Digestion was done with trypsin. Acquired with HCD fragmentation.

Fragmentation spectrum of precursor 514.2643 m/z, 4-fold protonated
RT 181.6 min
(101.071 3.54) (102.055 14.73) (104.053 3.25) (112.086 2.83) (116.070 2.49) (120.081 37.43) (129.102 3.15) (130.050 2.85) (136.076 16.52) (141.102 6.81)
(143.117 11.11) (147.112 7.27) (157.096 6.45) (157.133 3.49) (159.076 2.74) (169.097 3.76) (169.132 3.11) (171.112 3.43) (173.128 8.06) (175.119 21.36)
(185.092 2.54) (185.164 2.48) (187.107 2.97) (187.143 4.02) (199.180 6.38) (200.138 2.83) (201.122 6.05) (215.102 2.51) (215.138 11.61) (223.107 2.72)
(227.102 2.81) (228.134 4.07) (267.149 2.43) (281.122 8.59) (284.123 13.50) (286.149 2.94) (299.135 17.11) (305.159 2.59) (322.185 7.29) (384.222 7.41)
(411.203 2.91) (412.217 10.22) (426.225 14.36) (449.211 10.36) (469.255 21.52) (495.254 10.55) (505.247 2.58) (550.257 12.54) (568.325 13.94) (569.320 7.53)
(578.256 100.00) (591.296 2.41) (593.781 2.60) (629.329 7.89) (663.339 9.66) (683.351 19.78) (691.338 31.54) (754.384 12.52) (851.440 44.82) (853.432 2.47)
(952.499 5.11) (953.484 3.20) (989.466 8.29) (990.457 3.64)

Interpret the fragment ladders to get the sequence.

Precursor at m/z 514.2643 and 4+, hence neutral mass 2053.028 Da.

y series, reading in from the C-terminus, initial value water plus a proton (19.018):
y1 175.119: +156.101 = R
y2 322.185: +147.066 = F
y3 469.255: +147.070 = F
y4 568.325: +99.070 = V
y5 683.351: +115.026 = D
y6 754.384: +71.033 = A
y7 851.440: +97.056 = P
y8 952.499: +101.059 = T
Final y -> MH+: 1101.54 = a gap of unknown composition

In the b series, reading runs from the N-terminus and begins at a proton (1.007):
b2 286.149: +285.142 = possibly E + R, or V + W
b3 449.211: +163.062 = Y
b4 578.256: +129.045 = E
b5 691.338: +113.082 = L/I
b ion 989.466: +298.128 = a gap of unknown composition

From b 989.466, y 952.499 and the neutral mass: 113.08 = L/I

Reading, N- to C-terminus: [285.142 Da]YEL[298.128 Da]LTPADVFFR (unresolved stretches are given as masses). Leu and Ile weigh the same, so both are written L.

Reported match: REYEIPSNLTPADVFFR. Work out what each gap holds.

Gap 285.142 -> RE (285.144)
Gap 298.128 -> PSN (298.128)
Total: 2053.027 Da calculated, 2053.028 Da from the precursor.

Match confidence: 99%
Labelled peaks: 175.12 = y1, 322.19 = y2, 469.26 = y3, 568.33 = y4, 683.35 = y5, 754.38 = y6, 851.44 = y7, 426.23 = y7++, 952.50 = y8, 286.15 = b2, 449.21 = b3, 578.26 = b4, 691.34 = b5, 989.47 = b8, 305.16 = y2-NH3, 281.12 = b4-NH3++, 593.78 = b10-NH3++, 550.26 = a4, 141.10 = PA-CO internal, 157.10 = PS-CO internal, 169.10 = PA internal, 185.09 = PS internal, 187.11 = DV-CO internal, 187.14 = LT-CO internal, 200.14 = NL-CO internal, 215.10 = DV internal, 215.14 = LT internal, 228.13 = NL internal, 284.12 = PAD internal, 299.14 = PSN internal, 412.22 = IPSN internal, 102.06 = immonium E, 112.09 = immonium R-NH3, 120.08 = immonium F, 136.08 = immonium Y